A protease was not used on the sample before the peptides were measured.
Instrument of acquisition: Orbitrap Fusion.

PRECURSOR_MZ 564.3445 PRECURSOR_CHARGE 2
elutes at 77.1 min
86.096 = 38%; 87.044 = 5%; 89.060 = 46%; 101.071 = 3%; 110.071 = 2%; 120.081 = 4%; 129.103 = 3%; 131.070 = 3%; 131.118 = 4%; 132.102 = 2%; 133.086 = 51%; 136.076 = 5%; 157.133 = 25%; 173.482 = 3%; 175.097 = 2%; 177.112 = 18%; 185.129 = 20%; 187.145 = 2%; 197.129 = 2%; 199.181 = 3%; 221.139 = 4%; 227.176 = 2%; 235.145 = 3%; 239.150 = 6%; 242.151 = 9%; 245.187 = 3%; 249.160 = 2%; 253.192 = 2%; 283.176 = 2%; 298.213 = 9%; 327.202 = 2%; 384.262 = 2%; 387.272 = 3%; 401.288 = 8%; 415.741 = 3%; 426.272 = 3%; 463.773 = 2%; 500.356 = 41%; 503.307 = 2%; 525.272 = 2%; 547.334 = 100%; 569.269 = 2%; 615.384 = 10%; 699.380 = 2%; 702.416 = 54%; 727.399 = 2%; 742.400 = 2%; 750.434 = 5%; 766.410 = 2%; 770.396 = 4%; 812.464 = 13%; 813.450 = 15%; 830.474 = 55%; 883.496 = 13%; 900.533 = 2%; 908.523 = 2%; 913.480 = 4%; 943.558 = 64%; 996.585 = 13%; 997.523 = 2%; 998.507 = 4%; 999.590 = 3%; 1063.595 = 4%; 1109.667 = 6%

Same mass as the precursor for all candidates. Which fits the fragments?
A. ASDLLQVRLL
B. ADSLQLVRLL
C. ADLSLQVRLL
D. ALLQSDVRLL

Best fit: D
Ion types: b and y; matched: 7 for A, 7 for B, 7 for C and 15 for D.

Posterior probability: 99%
Peak annotations:
m/z 132.10: y1
m/z 245.19: y2
m/z 401.29: y3
m/z 500.36: y4
m/z 615.38: y5
m/z 702.42: y6
m/z 830.47: y7
m/z 415.74: y7++
m/z 943.56: y8
m/z 185.13: b2
m/z 298.21: b3
m/z 426.27: b4
m/z 727.40: b7
m/z 883.50: b8
m/z 996.59: b9
m/z 227.18: y2-H2O
m/z 384.26: y3-NH3
m/z 812.46: y7-H2O
m/z 813.45: y7-NH3
m/z 463.77: y8-NH3++
m/z 157.13: a2
m/z 242.15: internal LQ
m/z 86.10: imm(L/I)
m/z 101.07: imm(Q)